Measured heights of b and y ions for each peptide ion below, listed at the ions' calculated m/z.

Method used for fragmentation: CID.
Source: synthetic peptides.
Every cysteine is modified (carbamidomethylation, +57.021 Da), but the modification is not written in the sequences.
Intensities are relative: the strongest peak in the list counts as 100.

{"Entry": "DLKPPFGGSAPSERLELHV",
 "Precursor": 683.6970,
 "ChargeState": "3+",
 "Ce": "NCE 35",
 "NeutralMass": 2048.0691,
 "peakList": {"1079.5844": [1, "y9"], "910.9863": [1, "y17^2"], "899.4622": [2, "b9"], "897.9729": [7, "b17^2"], "846.9388": [100, "y16^2"], "841.4308": [5, "b16^2"], "798.4125": [6, "y15^2"], "766.4570": [2, "y6"], "720.3675": [2, "b14^2"], "540.2958": [1, "y9^2"], "368.2292": [1, "y3"]}}

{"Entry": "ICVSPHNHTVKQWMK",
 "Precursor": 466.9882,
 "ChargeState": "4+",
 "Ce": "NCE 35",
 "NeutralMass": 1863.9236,
 "peakList": {"746.8775": [12, "y12^2"], "720.3862": [2, "y5"], "703.3615": [14, "y11^2"], "694.3341": [2, "b6"], "654.8351": [4, "y10^2"], "592.2912": [2, "y4"], "586.3057": [8, "y9^2"], "584.6205": [100, "y14^3"], "573.2797": [6, "b10^2"], "531.2769": [58, "y13^3"], "529.2842": [2, "y8^2"], "498.2541": [11, "y12^3"], "469.2434": [3, "y11^3"], "460.7548": [6, "y7^2"], "460.2224": [6, "b4"], "436.8925": [4, "y10^3"], "410.2309": [2, "y6^2"], "373.1904": [2, "b3"], "360.6967": [2, "y5^2"], "347.6707": [2, "b6^2"], "274.1220": [9, "b2"]}}

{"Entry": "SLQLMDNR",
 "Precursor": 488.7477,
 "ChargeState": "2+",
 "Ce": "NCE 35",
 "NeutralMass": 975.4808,
 "peakList": {"802.3763": [2, "b7"], "776.3719": [46, "y6"], "688.3334": [10, "b6"], "648.3134": [67, "y5"], "573.3065": [18, "b5"], "535.2293": [54, "y4"], "445.2317": [3, "y7^2"], "442.2660": [31, "b4"], "404.1888": [35, "y3"], "388.6896": [100, "y6^2"], "329.1819": [26, "b3"], "289.1619": [14, "y2"], "201.1234": [16, "b2"], "175.1190": [2, "y1"]}}

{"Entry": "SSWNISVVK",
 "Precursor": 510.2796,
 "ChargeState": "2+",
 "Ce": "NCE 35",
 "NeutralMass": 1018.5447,
 "peakList": {"873.4465": [19, "b8"], "845.4880": [86, "y7"], "774.3781": [9, "b7"], "675.3097": [7, "b6"], "659.4086": [58, "y6"], "588.2776": [26, "b5"], "545.3657": [23, "y5"], "475.1936": [12, "b4"], "466.7636": [12, "y8^2"], "432.2816": [74, "y4"], "423.2476": [100, "y7^2"], "361.1506": [7, "b3"], "345.2496": [14, "y3"], "246.1812": [14, "y2"], "175.0713": [21, "b2"], "147.1128": [7, "y1"]}}

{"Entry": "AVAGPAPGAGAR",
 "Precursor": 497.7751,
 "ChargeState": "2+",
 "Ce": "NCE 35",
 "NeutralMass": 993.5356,
 "peakList": {"824.4373": [22, "y10"], "753.4002": [22, "y9"], "696.3787": [60, "y8"], "692.3726": [1, "b9"], "599.3260": [3, "y7"], "528.2889": [37, "y6"], "467.2613": [17, "b6"], "462.2565": [6, "y11^2"], "431.2361": [2, "y5"], "412.7223": [100, "y10^2"], "396.2242": [1, "b5"], "377.2037": [14, "y9^2"], "348.6930": [23, "y8^2"], "303.1775": [2, "y3"], "300.1666": [2, "y7^2"], "299.1714": [14, "b4"], "264.6481": [2, "y6^2"], "242.1499": [6, "b3"], "171.1128": [7, "b2"]}}

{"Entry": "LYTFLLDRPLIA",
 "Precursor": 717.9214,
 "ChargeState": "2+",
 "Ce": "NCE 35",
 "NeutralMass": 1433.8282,
 "peakList": {"1232.7037": [17, "b10"], "1158.6881": [6, "y10"], "1057.6405": [3, "y9"], "1022.5670": [37, "b8"], "910.5720": [8, "y8"], "866.4658": [7, "b7"], "797.4880": [21, "y7"], "751.4389": [10, "b6"], "684.4039": [23, "y6"], "673.3976": [100, "b11^2"], "661.3793": [9, "y11^2"], "638.3548": [14, "b5"], "616.8555": [27, "b10^2"], "579.8477": [5, "y10^2"], "569.3770": [11, "y5"], "560.3135": [5, "b9^2"], "529.3239": [6, "y9^2"], "525.2708": [3, "b4"], "511.7871": [2, "b8^2"], "413.2758": [17, "y4"], "399.2476": [2, "y7^2"], "378.2024": [3, "b3"], "277.1547": [1, "b2"]}}

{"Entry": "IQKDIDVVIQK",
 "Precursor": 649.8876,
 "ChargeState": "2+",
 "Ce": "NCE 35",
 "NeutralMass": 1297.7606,
 "peakList": {"1152.6624": [6, "b10"], "1057.6252": [93, "y9"], "1024.6038": [22, "b9"], "929.5302": [76, "y8"], "911.5197": [27, "b8"], "814.5033": [22, "y7"], "812.4512": [10, "b7"], "713.3828": [27, "b6"], "701.4192": [28, "y6"], "598.3559": [24, "b5"], "593.3455": [28, "y10^2"], "586.3923": [67, "y5"], "576.8348": [3, "b10^2"], "529.3162": [100, "y9^2"], "512.8055": [4, "b9^2"], "487.3239": [30, "y4"], "485.2718": [16, "b4"], "456.2635": [4, "b8^2"], "407.7553": [3, "y7^2"], "388.2554": [25, "y3"], "370.2449": [9, "b3"], "357.1951": [6, "b6^2"], "299.6816": [3, "b5^2"], "275.1714": [9, "y2"], "242.1499": [39, "b2"]}}

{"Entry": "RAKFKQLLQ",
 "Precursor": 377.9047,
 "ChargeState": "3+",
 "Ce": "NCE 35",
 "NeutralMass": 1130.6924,
 "peakList": {"503.3089": [2, "b4"], "501.3031": [3, "y4"], "493.3189": [100, "b8^2"], "436.7769": [11, "b7^2"], "356.2405": [2, "b3"], "316.2056": [1, "b5^2"], "260.1605": [3, "y2"], "147.0764": [18, "y1"]}}

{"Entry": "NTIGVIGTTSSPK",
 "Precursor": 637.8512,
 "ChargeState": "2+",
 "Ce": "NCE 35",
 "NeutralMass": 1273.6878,
 "peakList": {"1059.6045": [31, "y11"], "1031.5367": [7, "b11"], "946.5204": [100, "y10"], "944.5048": [21, "b10"], "889.4989": [14, "y9"], "857.4727": [5, "b9"], "790.4305": [72, "y8"], "756.4250": [4, "b8"], "677.3464": [78, "y7"], "655.3774": [2, "b7"], "620.3250": [36, "y6"], "598.3559": [35, "b6"], "580.8297": [20, "y12^2"], "530.3058": [20, "y11^2"], "519.2773": [8, "y5"], "485.2718": [22, "b5"], "418.2296": [7, "y4"], "386.2034": [6, "b4"], "331.1976": [33, "y3"], "329.1819": [15, "b3"], "310.6661": [13, "y6^2"], "244.1656": [9, "y2"], "216.0979": [10, "b2"]}}